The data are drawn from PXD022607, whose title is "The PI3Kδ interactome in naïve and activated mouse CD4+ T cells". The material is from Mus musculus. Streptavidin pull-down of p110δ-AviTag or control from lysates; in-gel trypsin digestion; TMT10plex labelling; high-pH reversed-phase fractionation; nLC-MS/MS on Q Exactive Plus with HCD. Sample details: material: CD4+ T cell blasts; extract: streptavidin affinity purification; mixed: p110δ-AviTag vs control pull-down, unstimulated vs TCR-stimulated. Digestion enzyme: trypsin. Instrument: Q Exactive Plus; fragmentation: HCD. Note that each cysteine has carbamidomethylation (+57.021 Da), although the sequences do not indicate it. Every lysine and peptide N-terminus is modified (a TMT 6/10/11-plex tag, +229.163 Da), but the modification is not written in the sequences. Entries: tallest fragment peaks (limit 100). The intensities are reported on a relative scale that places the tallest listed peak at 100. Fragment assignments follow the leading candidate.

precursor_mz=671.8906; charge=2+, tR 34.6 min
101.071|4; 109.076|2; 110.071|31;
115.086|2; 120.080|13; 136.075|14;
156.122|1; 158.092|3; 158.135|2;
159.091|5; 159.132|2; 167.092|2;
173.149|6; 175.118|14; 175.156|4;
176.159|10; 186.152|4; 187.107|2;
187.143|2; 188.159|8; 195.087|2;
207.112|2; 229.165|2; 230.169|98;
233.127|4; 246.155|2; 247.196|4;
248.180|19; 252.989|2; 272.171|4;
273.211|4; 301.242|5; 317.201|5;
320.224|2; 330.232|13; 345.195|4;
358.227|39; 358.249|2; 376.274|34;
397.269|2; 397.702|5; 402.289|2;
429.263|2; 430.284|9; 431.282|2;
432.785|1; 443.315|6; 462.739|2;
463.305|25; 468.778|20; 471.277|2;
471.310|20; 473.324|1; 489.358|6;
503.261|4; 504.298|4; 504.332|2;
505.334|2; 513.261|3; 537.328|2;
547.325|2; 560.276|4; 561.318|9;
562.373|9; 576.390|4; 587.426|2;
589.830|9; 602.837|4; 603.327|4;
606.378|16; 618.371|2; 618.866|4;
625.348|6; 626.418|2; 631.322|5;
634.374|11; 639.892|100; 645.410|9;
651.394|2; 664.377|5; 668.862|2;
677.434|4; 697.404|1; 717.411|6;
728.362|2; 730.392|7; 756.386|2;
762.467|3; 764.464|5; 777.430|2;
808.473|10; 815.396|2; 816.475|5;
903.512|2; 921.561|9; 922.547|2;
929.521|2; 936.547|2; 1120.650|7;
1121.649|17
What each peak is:
376.27,y1
463.31,y2
562.37,y3
358.23,b1
471.31,b2
634.37,b3
645.41,y4-CH4SO
808.47,y5-CH4SO
921.56,y6-CH4SO
717.41,b4-CH4SO
816.48,b5-CH4SO
903.51,b6-CH4SO
330.23,a1
443.32,a2
606.38,a3
639.89,parent-CH4SO++
101.07,imm Q
136.08,imm Y
230.17,whole tag
Putative IDs:
- QLYM[+15.9949]VSK (prob. 98%)
Molecular formula: C55[13C]8H105N11[15N]2O16S; Calculated monoisotopic mass: 1341.7732 Da; Mass error: -4.9 ppm; Cleavages seen: 6 of 6; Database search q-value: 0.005; Protein: RNA cytosine C(5)-methyltransferase NSUN2 (Nsun2, Q1HFZ0); Protein positions: 558-564; Stretches of unproven order: none